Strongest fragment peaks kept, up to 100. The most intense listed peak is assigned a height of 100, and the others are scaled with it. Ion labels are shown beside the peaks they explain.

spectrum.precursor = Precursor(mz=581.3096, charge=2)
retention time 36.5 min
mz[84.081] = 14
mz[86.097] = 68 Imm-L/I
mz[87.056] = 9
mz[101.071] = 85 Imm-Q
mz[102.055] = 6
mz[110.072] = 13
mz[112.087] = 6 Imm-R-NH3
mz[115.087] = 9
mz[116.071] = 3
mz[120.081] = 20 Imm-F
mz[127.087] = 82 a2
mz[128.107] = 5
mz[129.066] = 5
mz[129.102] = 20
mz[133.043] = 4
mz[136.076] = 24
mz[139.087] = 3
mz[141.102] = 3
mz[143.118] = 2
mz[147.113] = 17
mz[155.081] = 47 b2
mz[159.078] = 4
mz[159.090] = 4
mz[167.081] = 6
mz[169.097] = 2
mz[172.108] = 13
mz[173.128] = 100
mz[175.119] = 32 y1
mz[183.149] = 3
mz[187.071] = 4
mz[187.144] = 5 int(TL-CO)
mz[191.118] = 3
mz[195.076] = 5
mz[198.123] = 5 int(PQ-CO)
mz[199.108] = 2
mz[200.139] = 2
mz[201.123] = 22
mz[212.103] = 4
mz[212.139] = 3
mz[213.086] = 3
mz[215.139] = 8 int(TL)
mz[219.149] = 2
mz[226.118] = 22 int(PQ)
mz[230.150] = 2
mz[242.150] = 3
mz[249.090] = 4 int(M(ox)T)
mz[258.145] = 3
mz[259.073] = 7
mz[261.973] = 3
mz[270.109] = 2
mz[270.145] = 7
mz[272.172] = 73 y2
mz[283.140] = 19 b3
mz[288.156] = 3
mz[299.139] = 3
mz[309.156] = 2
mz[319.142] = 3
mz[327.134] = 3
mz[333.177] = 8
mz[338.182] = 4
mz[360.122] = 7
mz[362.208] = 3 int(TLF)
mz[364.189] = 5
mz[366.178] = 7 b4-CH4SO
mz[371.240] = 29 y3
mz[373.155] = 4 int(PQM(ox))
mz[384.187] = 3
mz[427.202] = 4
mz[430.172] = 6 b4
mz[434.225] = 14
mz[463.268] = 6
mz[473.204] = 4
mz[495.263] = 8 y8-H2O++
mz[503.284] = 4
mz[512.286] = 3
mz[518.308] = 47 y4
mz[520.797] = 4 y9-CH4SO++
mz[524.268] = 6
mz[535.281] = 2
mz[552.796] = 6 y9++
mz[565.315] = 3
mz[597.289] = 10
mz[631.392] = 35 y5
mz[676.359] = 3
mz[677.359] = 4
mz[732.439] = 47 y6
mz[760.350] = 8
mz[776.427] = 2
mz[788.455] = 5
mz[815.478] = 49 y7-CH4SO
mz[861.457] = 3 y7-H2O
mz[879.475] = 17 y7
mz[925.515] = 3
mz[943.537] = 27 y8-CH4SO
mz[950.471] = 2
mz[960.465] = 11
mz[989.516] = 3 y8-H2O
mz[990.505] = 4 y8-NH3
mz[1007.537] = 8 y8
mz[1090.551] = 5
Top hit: GPQM(ox)TLFVPR
Assignment confidence: 99%
PTMs: oxidation on M4
Precursor error: +3.0 ppm
Bond coverage: 9 of 9
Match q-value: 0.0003
Likely also present: SISLYYTGEK, charge 2, m/z 580.80; its peaks: 147.11 y1, 201.12 b2, 288.16 b3, 333.18 y3, 434.23 y4, 597.29 y5, 760.35 y6, 960.47 y8

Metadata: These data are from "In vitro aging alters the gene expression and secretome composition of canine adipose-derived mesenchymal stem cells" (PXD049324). The analysed material came from Canis lupus familiaris. Conditions of this sample: strain: adipose-derived mesenchymal stem cells; material: secretome (conditioned culture medium); health: healthy donor; medium: serum-free DMEM low glucose, 48 h; extract: TCA/deoxycholate protein precipitation, trypsin digest. Proteolytic enzyme: trypsin. The instrument in this experiment was Q Exactive Plus.